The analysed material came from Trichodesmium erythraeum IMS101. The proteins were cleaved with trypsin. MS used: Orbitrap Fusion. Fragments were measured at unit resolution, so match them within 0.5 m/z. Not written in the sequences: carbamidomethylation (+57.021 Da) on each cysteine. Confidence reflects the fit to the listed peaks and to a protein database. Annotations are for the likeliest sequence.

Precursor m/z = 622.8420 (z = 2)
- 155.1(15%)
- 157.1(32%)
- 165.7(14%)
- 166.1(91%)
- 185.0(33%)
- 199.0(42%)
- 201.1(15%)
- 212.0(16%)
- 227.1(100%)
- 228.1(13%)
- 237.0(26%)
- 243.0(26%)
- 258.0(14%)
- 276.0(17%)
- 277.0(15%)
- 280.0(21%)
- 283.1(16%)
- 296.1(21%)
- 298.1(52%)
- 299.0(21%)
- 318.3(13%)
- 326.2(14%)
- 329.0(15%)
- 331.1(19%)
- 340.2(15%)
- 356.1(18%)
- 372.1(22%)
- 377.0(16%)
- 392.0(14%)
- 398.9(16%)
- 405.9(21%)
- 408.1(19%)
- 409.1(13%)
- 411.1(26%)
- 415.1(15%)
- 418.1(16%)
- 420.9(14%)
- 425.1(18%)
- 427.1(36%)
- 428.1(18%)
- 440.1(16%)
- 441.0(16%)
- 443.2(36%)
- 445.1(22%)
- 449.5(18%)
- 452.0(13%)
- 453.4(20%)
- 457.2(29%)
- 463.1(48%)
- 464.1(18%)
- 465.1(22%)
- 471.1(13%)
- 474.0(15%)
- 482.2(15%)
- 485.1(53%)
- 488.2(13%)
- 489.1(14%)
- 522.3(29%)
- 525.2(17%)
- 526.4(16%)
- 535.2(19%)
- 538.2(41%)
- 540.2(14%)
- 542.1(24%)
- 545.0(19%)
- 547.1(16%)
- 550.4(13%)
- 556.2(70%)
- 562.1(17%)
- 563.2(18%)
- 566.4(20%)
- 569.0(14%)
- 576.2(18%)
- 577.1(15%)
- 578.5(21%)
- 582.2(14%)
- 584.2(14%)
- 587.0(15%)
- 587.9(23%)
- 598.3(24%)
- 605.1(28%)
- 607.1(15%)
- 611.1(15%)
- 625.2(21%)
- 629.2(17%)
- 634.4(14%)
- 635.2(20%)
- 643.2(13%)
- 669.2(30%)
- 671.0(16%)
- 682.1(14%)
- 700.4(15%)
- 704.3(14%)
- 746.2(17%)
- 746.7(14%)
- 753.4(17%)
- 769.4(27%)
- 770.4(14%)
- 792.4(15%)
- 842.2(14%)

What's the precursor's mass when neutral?
With 1.00728 as the proton mass, (m/z − 1.00728) × 2 = 1243.669 Da.

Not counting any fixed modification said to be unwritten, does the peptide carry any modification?
Negative.

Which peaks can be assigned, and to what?
y1 = 166.1 | y2 = 237.0 | y4 = 463.1 | y5 = 576.2 | b2 = 185.0 | b3 = 298.1 | b4 = 427.1 | b5 = 556.2 | b6 = 669.2 | y4-H2O = 445.1 | b5-H2O = 538.2 | a2 = 157.1 | y4 isotope = 464.1

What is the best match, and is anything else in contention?
AILEEILPEAF, near certain, 99%

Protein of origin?
Protein translocase subunit SecA (secA, Q10VW7), residues 61 to 71.

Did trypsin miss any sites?
Missed sites: 0.

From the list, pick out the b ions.
b2, b3, b4, b5 and b6.

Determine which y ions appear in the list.
y1, y2, y4 and y5.